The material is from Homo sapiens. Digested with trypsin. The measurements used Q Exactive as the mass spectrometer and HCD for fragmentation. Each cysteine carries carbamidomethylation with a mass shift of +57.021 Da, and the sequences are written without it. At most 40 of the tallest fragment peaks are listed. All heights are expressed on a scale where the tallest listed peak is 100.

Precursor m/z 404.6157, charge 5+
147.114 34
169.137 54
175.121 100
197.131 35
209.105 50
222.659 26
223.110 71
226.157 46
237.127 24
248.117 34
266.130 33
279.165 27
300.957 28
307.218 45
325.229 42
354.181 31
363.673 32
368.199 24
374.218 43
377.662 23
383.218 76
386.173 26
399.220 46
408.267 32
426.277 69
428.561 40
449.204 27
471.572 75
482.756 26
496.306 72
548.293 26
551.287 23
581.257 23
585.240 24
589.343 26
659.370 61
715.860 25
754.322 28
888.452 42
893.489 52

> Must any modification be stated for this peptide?
No.

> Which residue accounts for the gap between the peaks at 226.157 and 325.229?
With a residue mass of 99.068, valine (V) matches the gap of 99.072.

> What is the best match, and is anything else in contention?
1. KPVTYEEAHAPHYIAHR: 0.99

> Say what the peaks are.
y_1 +R (175.12) | y_3 +AH (383.22) | y_4 +I (496.31) | y_5 +Y (659.37) | y_7 +PH (893.49) | y_9²⁺ +HA (551.29) | y_12²⁺ +EEA (715.86) | b_2 +KP (226.16) | b_3 +V (325.23) | b_4 +T (426.28) | b_5 +Y (589.34) | y_15-H2O²⁺ (888.45) | b_3-H2O (307.22) | b_4-H2O (408.27) | int PV-CO (169.14) | int PV (197.13) | int AH (209.11)